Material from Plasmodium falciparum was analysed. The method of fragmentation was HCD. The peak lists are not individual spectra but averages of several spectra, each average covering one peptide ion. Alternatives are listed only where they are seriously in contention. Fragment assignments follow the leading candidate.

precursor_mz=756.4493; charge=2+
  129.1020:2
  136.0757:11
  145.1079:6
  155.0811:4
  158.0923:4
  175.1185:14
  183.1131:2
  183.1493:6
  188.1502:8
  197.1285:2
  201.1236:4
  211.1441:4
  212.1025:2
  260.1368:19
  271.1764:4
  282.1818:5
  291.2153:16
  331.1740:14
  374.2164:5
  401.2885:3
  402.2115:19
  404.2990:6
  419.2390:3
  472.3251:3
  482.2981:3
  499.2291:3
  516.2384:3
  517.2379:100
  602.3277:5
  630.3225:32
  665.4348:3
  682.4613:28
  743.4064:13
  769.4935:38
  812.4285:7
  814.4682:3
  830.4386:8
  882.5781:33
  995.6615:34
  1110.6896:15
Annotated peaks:
m/z 145.11: tag ion
m/z 158.09: y1-NH3
m/z 175.12: y1
m/z 183.11: int. LS-H2O
m/z 183.15: int. PL-CO
m/z 201.12: int. LS
m/z 211.14: int. PL
m/z 260.14: b1
m/z 271.18: y2-NH3
m/z 282.18: int. PLA
m/z 331.17: b2
m/z 374.22: a3
m/z 401.29: y3
m/z 402.21: b3
m/z 472.33: y4
m/z 499.23: b4-H2O
m/z 517.24: b4
m/z 602.33: a5
m/z 630.32: b5
m/z 665.43: y6-NH3
m/z 682.46: y6
m/z 743.41: b6
m/z 769.49: y7
m/z 812.43: b7-H2O
m/z 830.44: b7
m/z 882.58: y8
m/z 995.66: y9
m/z 1110.69: y10
Peptide: [+144.1021]-DAADLLSPLALLR
Reliability: 99%
Chemical formula: C65[13C]3H118N17[15N]O20
Explained intensity: 87%
Bond coverage: 10 of 12